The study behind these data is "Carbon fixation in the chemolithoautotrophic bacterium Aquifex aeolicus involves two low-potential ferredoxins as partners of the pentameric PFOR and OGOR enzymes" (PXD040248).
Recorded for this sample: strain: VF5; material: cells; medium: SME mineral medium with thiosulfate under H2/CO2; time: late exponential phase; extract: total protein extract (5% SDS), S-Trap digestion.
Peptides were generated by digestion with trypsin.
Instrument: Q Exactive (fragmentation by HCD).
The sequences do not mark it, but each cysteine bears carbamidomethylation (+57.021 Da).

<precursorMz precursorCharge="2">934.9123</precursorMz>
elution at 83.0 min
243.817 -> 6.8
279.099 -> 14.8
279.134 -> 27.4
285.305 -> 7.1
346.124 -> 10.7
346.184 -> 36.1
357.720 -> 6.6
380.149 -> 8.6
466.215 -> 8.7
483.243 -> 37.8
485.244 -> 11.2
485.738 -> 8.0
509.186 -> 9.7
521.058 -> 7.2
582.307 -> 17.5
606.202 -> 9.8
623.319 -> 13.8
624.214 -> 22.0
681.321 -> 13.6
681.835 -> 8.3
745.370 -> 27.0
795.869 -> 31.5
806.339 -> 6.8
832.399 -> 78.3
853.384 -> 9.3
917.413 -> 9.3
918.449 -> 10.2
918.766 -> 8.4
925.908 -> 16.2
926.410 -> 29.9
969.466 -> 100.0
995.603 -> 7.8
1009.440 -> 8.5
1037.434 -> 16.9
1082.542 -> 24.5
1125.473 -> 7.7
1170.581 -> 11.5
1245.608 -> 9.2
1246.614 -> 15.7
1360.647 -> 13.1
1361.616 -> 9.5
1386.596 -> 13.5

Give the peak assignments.
346.184 y4, 483.243 y5 +H, 582.307 y6 +V, 745.370 y7 +Y, 832.399 y8 +S, 969.466 y9 +H, 485.244 y9++, 1082.542 y10 +L, 1245.608 y11 +Y, 623.319 y11++, 1360.647 y12 +D, 795.869 y14++ +TE, 853.384 y15++ +D, 279.099 b2 +YD, 380.149 b3 +T, 509.186 b4 +E, 624.214 b5 +D, 1037.434 b8 +YLH, 1386.596 b11 +SYV, 466.215 y5-NH3, 606.202 b5-H2O, 925.908 p-H2O++, 926.410 p-NH3++, 346.124 internal DTE

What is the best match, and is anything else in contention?
- YDTEDYLHSYVHGGGR: almost certain, 99%

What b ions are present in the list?
b2, b3, b4, b5, b8 and b11.

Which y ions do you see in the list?
y4, y5, y6, y7, y8, y9, y10, y11, y12, y14 and y15.

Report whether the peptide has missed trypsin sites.
It has none.

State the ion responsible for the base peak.
The m/z 969.466 peak is y9, meaning the last 9 residues (HSYVHGGGR), charge 1+.